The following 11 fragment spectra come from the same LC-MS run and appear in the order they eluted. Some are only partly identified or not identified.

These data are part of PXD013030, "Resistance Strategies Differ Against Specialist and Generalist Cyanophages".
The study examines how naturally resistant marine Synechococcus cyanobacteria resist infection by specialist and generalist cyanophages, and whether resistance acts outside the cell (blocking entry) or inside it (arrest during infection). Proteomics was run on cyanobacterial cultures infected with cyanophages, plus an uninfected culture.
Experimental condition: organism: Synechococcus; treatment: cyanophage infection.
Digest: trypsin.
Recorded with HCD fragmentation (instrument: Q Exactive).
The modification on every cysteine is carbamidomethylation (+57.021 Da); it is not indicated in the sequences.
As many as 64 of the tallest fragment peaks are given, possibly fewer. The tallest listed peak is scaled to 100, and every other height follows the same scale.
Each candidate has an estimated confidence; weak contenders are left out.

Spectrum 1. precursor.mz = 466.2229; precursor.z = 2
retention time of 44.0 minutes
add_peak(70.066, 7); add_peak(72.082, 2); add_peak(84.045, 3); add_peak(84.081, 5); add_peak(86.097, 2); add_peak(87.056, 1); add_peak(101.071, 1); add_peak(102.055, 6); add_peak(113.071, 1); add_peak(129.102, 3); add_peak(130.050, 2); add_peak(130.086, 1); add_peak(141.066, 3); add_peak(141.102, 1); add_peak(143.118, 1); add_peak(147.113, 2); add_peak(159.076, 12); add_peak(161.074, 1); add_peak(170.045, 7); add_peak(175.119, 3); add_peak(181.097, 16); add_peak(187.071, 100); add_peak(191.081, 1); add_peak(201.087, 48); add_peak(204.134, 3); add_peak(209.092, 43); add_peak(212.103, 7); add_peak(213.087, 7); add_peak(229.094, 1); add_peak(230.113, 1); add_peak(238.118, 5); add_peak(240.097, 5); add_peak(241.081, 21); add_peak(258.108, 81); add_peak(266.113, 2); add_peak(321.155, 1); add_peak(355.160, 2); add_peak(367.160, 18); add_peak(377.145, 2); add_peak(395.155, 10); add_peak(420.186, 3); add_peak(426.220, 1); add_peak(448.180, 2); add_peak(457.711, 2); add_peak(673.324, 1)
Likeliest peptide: RDEMPQR
Conf.: weak
Other possibilities: nothing close
Ions assigned: 70.066 = imm P, 84.045 = imm E-H2O, 101.071 = imm Q, 102.055 = imm E, 175.119 = y1+, 457.711 = p-NH3++

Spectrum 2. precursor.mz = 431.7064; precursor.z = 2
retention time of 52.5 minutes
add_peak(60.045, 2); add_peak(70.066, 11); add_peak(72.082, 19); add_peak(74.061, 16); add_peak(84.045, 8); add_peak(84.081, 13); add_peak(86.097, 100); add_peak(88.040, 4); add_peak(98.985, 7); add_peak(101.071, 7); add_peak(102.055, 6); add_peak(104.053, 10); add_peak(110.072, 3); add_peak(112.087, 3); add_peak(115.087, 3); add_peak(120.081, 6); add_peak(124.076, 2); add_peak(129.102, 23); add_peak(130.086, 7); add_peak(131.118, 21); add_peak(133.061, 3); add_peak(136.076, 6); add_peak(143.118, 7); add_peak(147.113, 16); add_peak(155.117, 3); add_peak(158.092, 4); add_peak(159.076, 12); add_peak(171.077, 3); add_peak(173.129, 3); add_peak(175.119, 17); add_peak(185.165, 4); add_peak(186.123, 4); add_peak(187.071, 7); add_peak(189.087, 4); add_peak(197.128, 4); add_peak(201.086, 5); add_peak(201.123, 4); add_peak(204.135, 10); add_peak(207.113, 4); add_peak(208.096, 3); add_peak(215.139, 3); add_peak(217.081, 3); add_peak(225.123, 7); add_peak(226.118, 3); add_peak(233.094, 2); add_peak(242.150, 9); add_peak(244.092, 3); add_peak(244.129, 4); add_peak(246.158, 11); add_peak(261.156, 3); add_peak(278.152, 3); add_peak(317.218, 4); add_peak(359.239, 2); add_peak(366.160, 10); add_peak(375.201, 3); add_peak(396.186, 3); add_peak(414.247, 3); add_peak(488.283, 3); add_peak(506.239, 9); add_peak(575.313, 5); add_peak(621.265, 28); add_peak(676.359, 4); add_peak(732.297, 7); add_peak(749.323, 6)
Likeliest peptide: LQDMEAR
Conf.: very strong
Other possibilities: nothing close
Ions assigned: 84.045 = imm E-H2O, 86.097 = imm L/I, 88.040 = imm D, 101.071 = imm Q, 102.055 = imm E, 104.053 = imm M, 112.087 = imm R-NH3, 158.092 = y1-NH3+, 175.119 = y1+, 201.086 = internal EA, 225.123 = b2-NH3+, 242.150 = b2+, 244.092 = internal QD, 246.158 = y2+, 366.160 = y6-H2O++, 375.201 = y3+, 506.239 = y4+, 621.265 = y5+, 732.297 = y6-NH3+, 749.323 = y6+

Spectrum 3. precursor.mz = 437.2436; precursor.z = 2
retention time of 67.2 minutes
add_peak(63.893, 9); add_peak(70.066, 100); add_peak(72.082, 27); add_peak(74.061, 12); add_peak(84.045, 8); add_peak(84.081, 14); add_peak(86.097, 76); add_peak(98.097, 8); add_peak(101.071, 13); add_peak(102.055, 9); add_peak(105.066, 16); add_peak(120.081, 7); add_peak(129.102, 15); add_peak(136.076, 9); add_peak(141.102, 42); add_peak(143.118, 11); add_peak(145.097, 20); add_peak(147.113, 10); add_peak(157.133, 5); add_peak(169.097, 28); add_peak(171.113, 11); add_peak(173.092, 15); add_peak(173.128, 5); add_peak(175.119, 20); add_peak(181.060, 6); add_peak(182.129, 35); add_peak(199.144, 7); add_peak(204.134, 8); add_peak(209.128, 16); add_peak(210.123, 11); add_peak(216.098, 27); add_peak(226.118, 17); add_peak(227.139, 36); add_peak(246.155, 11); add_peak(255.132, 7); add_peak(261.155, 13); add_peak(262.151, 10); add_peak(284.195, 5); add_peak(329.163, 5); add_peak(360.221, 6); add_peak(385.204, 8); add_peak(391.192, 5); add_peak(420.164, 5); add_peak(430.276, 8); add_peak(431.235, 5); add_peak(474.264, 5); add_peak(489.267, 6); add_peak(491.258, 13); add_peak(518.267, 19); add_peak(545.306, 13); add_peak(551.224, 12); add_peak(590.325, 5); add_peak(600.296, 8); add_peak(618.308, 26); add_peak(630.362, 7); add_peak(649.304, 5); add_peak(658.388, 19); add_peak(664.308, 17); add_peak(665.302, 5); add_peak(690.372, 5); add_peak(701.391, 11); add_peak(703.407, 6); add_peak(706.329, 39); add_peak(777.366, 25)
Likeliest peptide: TAAGVLDAR
Conf.: very strong
Other possibilities: nothing close
Ions assigned: 72.082 = imm V, 74.061 = a1+, 86.097 = imm L/I, 145.097 = a2+, 173.092 = b2+, 175.119 = y1+, 226.118 = b3-H2O+, 246.155 = y2+, 474.264 = y4+, 630.362 = y6+, 701.391 = y7+

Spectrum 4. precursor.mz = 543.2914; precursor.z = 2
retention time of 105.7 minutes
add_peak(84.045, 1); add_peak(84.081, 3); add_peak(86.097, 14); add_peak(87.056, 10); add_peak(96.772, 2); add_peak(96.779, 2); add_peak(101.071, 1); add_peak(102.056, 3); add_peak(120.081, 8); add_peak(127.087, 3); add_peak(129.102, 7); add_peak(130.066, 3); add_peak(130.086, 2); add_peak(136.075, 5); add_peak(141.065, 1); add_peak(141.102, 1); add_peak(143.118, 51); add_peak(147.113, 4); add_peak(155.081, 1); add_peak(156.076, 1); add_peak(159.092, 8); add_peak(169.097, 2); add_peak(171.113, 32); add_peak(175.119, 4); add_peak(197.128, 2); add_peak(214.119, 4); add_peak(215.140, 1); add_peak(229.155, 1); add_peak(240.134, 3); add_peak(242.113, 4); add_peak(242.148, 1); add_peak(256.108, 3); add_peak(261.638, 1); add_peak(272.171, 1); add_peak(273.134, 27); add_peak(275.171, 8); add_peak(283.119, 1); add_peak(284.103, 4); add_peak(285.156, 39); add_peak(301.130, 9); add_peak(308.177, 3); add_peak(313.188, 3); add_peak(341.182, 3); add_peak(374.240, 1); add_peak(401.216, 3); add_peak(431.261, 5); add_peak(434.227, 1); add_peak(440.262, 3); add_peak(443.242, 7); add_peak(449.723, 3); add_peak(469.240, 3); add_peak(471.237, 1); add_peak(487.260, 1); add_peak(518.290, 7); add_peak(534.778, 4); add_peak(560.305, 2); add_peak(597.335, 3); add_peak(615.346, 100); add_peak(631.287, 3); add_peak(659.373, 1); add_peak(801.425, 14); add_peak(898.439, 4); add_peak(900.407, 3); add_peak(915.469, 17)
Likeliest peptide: AVNWPSGVGAK
Conf.: very strong
Other possibilities: nothing close
Ions assigned: 84.081 = imm K-NH3, 87.056 = imm N, 129.102 = y1-H2O+, 130.086 = y1-NH3+, 143.118 = a2+, 147.113 = y1+, 159.092 = imm W, 171.113 = b2+, 214.119 = internal VN, 242.113 = internal PSG, 273.134 = internal NW-CO, 275.171 = y3+, 285.156 = b3+, 301.130 = internal NW, 308.177 = y7++, 341.182 = internal PSGV, 374.240 = y4+, 401.216 = y8++, 431.261 = y5+, 443.242 = a4+, 449.723 = y9-NH3++, 469.240 = internal PSGVGA, 471.237 = b4+, 518.290 = y6+, 534.778 = p-NH3++, 597.335 = y7-H2O+, 615.346 = y7+, 801.425 = y8+, 898.439 = y9-NH3+, 915.469 = y9+

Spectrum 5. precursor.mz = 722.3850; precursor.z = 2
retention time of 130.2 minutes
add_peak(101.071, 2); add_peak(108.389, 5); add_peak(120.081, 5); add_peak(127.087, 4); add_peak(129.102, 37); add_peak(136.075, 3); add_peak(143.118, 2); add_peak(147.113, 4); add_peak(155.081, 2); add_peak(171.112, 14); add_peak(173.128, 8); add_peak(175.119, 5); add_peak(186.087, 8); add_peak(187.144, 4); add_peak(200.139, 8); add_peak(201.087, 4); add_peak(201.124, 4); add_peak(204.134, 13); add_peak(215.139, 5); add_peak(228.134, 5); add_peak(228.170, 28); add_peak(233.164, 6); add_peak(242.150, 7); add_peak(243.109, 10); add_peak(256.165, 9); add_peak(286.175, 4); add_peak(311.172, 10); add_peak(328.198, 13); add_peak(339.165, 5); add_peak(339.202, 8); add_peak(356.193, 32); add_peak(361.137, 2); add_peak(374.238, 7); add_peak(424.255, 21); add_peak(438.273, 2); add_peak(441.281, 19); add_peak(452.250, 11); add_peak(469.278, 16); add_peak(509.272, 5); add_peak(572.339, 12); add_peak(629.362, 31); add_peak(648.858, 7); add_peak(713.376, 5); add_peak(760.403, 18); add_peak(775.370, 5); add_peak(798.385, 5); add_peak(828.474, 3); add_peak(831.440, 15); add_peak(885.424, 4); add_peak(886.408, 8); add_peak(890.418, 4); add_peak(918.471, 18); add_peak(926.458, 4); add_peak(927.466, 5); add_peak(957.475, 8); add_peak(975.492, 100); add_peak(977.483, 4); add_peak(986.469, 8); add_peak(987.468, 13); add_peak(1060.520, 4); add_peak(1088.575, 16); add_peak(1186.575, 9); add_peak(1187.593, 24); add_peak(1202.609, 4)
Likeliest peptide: LGANIGSAMGPTGLGK
Conf.: very strong
Other possibilities: nothing close
Ions assigned: 127.087 = internal GP-CO, 129.102 = y1-H2O+, 143.118 = a2+, 147.113 = y1+, 155.081 = internal GP, 171.112 = b2+, 186.087 = internal AN, 200.139 = internal NI-CO, 204.134 = y2+, 228.134 = internal NI, 242.150 = b3+, 243.109 = internal GAN, 328.198 = a4+, 339.165 = b4-NH3+, 356.193 = b4+, 374.238 = y4+, 441.281 = a5+, 452.250 = b5-NH3+, 469.278 = b5+, 509.272 = b6-NH3+, 572.339 = y6+, 629.362 = y7+, 713.376 = p-H2O++, 760.403 = y8+, 798.385 = b9-NH3+, 831.440 = y9+, 918.471 = y10+, 957.475 = y11-H2O+, 975.492 = y11+, 1088.575 = y12+, 1202.609 = y13+

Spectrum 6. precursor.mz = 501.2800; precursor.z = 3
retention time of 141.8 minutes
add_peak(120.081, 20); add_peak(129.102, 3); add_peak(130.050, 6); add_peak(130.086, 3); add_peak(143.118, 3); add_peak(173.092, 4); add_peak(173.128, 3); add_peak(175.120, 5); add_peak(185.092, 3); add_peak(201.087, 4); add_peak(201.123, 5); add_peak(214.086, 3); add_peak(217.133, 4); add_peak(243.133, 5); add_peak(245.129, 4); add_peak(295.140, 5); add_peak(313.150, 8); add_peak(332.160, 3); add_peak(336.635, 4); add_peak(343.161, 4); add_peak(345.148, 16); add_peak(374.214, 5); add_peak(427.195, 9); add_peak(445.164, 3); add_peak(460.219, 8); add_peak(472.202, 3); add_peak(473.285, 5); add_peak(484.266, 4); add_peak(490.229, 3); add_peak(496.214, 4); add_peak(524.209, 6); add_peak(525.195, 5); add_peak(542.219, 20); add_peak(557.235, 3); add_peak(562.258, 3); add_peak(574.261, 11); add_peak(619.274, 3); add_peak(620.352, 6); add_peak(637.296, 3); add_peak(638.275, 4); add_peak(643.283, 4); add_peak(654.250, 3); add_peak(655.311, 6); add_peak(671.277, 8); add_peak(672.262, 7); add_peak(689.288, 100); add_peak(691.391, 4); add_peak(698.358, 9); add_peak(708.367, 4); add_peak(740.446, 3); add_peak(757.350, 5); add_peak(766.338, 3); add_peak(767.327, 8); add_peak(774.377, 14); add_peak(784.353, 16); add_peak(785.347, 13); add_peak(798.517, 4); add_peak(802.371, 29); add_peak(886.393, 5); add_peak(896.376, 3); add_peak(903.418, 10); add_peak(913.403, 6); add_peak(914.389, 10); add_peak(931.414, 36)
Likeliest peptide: RGGAAAVDLAFVAAGR
Conf.: strong
Other possibilities: nothing close
Ions assigned: 120.081 = imm F, 175.120 = y1+, 374.214 = y4+, 473.285 = y5+, 484.266 = b6+, 620.352 = y6+, 691.391 = y7+, 698.358 = b8+

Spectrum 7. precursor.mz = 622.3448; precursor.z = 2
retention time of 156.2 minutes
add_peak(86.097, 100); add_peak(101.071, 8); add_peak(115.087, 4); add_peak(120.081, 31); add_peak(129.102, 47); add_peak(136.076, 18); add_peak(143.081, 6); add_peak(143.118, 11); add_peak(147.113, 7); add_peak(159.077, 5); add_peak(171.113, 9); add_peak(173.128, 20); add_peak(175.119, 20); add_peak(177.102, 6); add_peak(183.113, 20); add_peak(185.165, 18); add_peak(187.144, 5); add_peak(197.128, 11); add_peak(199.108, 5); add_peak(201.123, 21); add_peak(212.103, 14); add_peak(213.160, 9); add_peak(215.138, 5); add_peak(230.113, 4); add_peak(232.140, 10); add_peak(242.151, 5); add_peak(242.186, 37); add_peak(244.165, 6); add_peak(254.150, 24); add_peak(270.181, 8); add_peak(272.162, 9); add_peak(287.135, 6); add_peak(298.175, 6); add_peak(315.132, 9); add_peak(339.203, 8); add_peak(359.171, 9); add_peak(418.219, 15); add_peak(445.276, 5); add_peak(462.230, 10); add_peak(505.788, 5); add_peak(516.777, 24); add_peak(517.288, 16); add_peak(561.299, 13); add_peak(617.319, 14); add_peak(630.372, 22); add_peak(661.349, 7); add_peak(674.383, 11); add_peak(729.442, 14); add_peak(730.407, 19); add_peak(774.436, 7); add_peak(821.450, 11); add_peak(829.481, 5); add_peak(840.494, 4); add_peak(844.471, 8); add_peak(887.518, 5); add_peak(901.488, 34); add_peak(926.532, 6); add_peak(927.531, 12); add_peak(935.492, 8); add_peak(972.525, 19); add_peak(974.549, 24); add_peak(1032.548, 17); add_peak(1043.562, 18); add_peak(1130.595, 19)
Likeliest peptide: ISAAGDVLVWGR
Conf.: very strong
Other possibilities: nothing close
Ions assigned: 86.097 = imm L/I, 115.087 = internal AA-CO, 143.081 = internal AA, 159.077 = internal SA, 173.128 = a2+, 175.119 = y1+, 183.113 = b2-H2O+, 185.165 = internal VL-CO, 201.123 = b2+, 212.103 = internal SAA-H2O, 213.160 = internal VL, 230.113 = internal SAA, 232.140 = y2+, 244.165 = a3+, 254.150 = b3-H2O+, 272.162 = b3+, 287.135 = internal SAAG, 315.132 = internal AAGD, 418.219 = y3+, 517.288 = y4+, 630.372 = y5+, 729.442 = y6+, 844.471 = y7+, 901.488 = y8+, 972.525 = y9+, 1043.562 = y10+, 1130.595 = y11+

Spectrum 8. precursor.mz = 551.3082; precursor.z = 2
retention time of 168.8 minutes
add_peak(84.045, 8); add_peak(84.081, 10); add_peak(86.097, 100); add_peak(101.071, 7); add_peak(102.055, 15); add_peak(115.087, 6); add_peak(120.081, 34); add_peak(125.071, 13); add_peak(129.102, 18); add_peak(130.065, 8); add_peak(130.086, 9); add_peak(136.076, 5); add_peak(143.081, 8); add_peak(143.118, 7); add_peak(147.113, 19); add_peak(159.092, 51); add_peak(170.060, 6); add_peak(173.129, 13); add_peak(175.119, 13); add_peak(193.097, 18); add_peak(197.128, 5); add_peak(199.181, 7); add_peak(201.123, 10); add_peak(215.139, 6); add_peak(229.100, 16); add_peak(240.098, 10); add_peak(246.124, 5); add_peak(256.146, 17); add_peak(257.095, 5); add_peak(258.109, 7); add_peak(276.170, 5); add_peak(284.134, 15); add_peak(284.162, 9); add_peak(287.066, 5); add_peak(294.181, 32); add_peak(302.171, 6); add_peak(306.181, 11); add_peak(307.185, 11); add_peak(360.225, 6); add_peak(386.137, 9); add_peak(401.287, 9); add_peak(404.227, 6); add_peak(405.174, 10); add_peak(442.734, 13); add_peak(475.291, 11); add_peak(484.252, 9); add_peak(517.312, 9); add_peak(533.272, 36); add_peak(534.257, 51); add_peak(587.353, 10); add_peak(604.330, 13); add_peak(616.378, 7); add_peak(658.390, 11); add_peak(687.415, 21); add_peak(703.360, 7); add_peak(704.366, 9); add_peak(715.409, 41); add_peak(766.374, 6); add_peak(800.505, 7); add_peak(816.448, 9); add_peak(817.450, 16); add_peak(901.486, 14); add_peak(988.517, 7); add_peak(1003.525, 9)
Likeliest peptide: LSWGAADILR
Conf.: very strong
Other possibilities: nothing close
Ions assigned: 86.097 = imm L/I, 159.092 = imm W, 173.129 = a2+, 175.119 = y1+, 201.123 = b2+, 258.109 = internal AAD, 294.181 = y5++, 401.287 = y3+, 442.734 = y8-NH3++, 587.353 = y5+, 658.390 = y6+, 715.409 = y7+, 901.486 = y8+, 988.517 = y9+

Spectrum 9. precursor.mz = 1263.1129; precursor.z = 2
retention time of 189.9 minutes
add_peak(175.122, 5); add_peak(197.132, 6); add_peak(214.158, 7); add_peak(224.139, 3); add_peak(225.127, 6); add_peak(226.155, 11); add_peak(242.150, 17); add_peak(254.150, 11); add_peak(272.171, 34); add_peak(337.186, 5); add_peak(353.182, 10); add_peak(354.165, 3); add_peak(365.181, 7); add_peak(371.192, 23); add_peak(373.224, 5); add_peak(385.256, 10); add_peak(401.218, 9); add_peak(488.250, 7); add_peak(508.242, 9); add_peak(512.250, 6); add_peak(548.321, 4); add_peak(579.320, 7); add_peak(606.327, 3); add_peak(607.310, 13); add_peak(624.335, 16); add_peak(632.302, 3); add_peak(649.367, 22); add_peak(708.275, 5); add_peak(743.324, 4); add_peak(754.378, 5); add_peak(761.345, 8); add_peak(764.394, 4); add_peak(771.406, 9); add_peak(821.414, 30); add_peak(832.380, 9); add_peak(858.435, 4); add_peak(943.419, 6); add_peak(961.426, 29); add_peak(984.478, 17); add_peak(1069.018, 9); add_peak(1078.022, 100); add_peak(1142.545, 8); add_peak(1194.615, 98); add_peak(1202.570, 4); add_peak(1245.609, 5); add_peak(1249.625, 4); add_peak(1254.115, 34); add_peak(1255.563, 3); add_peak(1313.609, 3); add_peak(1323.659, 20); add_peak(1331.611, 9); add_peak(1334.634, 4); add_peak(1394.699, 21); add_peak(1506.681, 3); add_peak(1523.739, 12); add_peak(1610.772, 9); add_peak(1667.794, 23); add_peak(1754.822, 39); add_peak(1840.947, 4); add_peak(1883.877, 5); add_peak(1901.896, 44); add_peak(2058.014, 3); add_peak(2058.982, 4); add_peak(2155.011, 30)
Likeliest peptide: QLEPGVFSGSEAEPLYGDTYLPR
Conf.: very strong
Other possibilities: nothing close
Ions assigned: 224.139 = b2-H2O+, 242.150 = b2+, 254.150 = internal PGV, 272.171 = y2+, 353.182 = b3-H2O+, 354.165 = b3-NH3+, 371.192 = b3+, 385.256 = y3+, 401.218 = internal PGVF, 488.250 = internal PGVFS, 508.242 = b5-NH3+, 548.321 = y4+, 606.327 = b6-H2O+, 607.310 = b6-NH3+, 624.335 = b6+, 649.367 = y5+, 754.378 = b7-NH3+, 764.394 = y6+, 771.406 = b7+, 821.414 = y7+, 858.435 = b8+, 984.478 = y8+, 1069.018 = y20-H2O++, 1078.022 = y20++, 1142.545 = y21++, 1194.615 = y10+, 1202.570 = b12+, 1254.115 = p-H2O++, 1313.609 = b13-H2O+, 1323.659 = y11+, 1331.611 = b13+, 1394.699 = y12+, 1523.739 = y13+, 1610.772 = y14+, 1667.794 = y15+, 1754.822 = y16+, 1883.877 = y17-H2O+, 1901.896 = y17+

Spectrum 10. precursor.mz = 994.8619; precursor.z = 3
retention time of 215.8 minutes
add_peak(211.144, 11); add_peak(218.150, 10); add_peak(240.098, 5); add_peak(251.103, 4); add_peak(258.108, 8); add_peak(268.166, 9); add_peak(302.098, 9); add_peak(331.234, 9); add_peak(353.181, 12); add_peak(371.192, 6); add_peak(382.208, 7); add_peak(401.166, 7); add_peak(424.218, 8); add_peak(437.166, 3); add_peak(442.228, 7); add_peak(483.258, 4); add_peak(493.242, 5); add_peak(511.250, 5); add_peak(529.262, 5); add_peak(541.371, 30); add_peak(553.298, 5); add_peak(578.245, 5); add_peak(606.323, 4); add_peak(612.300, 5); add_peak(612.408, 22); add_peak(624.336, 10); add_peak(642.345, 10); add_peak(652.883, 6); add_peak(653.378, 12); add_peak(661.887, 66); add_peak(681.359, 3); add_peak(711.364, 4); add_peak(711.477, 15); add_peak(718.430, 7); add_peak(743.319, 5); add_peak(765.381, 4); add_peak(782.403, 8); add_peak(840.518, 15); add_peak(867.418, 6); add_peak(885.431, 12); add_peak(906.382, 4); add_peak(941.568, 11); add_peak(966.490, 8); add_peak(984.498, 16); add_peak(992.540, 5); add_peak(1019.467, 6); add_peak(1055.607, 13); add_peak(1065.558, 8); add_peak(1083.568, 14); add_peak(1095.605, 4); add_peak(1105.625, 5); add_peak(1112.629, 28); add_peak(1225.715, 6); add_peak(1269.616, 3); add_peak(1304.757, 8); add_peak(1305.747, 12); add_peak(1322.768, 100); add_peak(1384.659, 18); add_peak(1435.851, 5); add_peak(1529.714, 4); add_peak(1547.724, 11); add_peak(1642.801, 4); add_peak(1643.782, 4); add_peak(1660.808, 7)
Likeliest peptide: EQLASLGGEVVGEDYLPLGNTEVAPIIAK
Conf.: very strong
Other possibilities: nothing close
Ions assigned: 211.144 = internal LP, 218.150 = y2+, 240.098 = b2-H2O+, 258.108 = b2+, 268.166 = internal PLG, 302.098 = internal GED, 331.234 = y3+, 353.181 = b3-H2O+, 371.192 = b3+, 382.208 = internal PLGN, 401.166 = internal VGED, 424.218 = b4-H2O+, 442.228 = b4+, 483.258 = internal PLGNT, 511.250 = b5-H2O+, 529.262 = b5+, 541.371 = y5+, 612.300 = internal PLGNTE, 612.408 = y6+, 624.336 = b6-H2O+, 642.345 = b6+, 652.883 = y13-H2O++, 653.378 = y13-NH3++, 661.887 = y13++, 681.359 = b7-H2O+, 711.477 = y7+, 718.430 = y14++, 840.518 = y8+, 867.418 = b9-H2O+, 885.431 = b9+, 941.568 = y9+, 966.490 = b10-H2O+, 984.498 = b10+, 1055.607 = y10+, 1065.558 = b11-H2O+, 1083.568 = b11+, 1095.605 = y11-NH3+, 1112.629 = y11+, 1225.715 = y12+, 1304.757 = y13-H2O+, 1305.747 = y13-NH3+, 1322.768 = y13+, 1384.659 = b14+, 1435.851 = y14+, 1529.714 = b15-H2O+, 1547.724 = b15+, 1642.801 = b16-H2O+, 1643.782 = b16-NH3+, 1660.808 = b16+

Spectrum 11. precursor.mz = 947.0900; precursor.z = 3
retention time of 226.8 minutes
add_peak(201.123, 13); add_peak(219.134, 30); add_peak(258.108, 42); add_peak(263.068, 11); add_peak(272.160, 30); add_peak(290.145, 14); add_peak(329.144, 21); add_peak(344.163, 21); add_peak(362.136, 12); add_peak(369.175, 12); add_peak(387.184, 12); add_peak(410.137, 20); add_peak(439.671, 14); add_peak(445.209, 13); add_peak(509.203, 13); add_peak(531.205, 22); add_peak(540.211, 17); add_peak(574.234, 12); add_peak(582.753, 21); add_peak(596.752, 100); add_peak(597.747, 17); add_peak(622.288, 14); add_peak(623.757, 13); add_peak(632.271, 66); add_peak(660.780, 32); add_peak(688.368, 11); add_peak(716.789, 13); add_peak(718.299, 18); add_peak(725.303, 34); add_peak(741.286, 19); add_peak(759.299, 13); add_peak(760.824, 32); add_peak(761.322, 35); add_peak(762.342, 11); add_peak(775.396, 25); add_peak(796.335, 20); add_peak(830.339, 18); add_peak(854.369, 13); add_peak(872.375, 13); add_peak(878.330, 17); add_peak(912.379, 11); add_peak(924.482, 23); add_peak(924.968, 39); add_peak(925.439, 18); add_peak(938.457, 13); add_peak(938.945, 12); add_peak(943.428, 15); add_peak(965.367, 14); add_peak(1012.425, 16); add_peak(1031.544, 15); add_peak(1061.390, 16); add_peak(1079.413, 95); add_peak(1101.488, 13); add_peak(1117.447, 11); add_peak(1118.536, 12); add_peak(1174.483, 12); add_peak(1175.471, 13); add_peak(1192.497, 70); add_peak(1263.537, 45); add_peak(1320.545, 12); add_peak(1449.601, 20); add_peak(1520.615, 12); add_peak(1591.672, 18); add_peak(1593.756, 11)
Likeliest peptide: M(+15.99)PVTTGDCSNIAGEAASYFDM(+15.99)VISAIS
Conf.: very strong
Other possibilities: nothing close
Ions assigned: 201.123 = y2-H2O+, 219.134 = y2+, 258.108 = internal AGE, 272.160 = y3-H2O+, 329.144 = internal AGEA, 344.163 = b3+, 362.136 = internal DM(+15.99)V, 410.137 = internal FDM(+15.99), 445.209 = b4+, 509.203 = internal FDM(+15.99)V, 718.299 = b7+, 878.330 = b8+, 965.367 = b9+, 1061.390 = b10-H2O+, 1079.413 = b10+, 1174.483 = b11-H2O+, 1175.471 = b11-NH3+, 1192.497 = b11+, 1263.537 = b12+, 1320.545 = b13+, 1449.601 = b14+, 1520.615 = b15+, 1591.672 = b16+